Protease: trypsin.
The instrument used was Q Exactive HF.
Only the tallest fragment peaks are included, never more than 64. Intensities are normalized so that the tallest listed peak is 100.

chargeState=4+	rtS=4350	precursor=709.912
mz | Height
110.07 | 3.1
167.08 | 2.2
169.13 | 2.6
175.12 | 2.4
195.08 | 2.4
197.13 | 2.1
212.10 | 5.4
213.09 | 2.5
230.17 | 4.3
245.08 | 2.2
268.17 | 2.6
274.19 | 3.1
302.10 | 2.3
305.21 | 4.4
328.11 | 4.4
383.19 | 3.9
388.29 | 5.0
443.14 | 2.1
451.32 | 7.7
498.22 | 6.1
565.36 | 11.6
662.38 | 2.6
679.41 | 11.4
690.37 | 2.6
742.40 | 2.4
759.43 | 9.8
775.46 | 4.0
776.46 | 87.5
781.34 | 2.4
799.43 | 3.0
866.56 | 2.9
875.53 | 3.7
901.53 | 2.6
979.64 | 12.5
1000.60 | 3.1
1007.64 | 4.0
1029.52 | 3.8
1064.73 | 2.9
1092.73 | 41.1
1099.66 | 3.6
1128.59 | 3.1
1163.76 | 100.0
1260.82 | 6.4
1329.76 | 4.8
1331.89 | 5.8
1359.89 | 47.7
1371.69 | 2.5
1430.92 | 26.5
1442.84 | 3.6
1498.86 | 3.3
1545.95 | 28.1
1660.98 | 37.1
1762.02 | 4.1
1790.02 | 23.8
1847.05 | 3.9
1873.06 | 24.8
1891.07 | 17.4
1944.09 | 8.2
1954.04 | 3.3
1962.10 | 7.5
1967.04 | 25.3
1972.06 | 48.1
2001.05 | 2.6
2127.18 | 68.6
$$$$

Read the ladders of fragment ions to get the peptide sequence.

A neutral mass of 2835.619 Da follows from the precursor at m/z 709.912 with charge 4+.

From the C-terminus, the y series, with water plus one proton (19.018) as its origin:
y1 451.32: +432.30 = K(+304.21)
y2 565.36: +114.04 = N
y3 679.41: +114.05 = N
y4 776.46: +97.05 = P
y5 875.53: +99.07 = V
Beyond the last y ion, up to the whole peptide (MH+): 1961.10 = a gap of unknown composition

From a start of one proton (1.007), the b ions read from the N-terminal end:
b2 866.56: +865.55 = a gap that fits E + K(+304.21), after taking off the terminal +304.21 (order open)
b3 979.64: +113.08 = L/I
b4 1092.73: +113.09 = L/I
b5 1163.76: +71.03 = A
b6 1260.82: +97.06 = P
b7 1359.89: +99.07 = V
b8 1430.92: +71.03 = A
b9 1545.95: +115.03 = D
b10 1660.98: +115.03 = D
b11 1790.02: +129.04 = E
b12 1891.07: +101.05 = T
b13 1962.10: +71.03 = A

These steps get as far as {865.55}LLAPVADDETAVPNNK(+304.21), leaving the gaps open. Any L could be I.

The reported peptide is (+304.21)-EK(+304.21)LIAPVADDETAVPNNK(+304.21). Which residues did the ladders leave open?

The gap of 865.55 is (+304.21)-EK(+304.21), calculated 865.552.
Total: 2835.616 Da calculated, 2835.619 Da from the precursor.

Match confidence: high
Annotation: b5+ 1163.76; y4+ 776.46; b7+ 1359.89; b4+ 1092.73; b10+ 1660.98; b9+ 1545.95; b8+ 1430.92; b12-H2O+ 1873.06; b11+ 1790.02; b12+ 1891.07; b3+ 979.64; y2+ 565.36; y3+ 679.41; y4-NH3+ 759.43; b13-H2O+ 1944.09; y1+ 451.32; b13+ 1962.10; b6+ 1260.82; int(PVADD) 498.22; a7+ 1331.89; int(PN) 212.10; cleaved tag 305.21; a11+ 1762.02; int(PVAD) 383.19; y5+ 875.53; y16-NH3+ 1954.04; a4+ 1064.73; b2+ 866.56; y3-NH3+ 662.38; int(PV-CO) 169.13; int(APV) 268.17; int(ADD) 302.10; int(DE) 245.08; int(PV) 197.13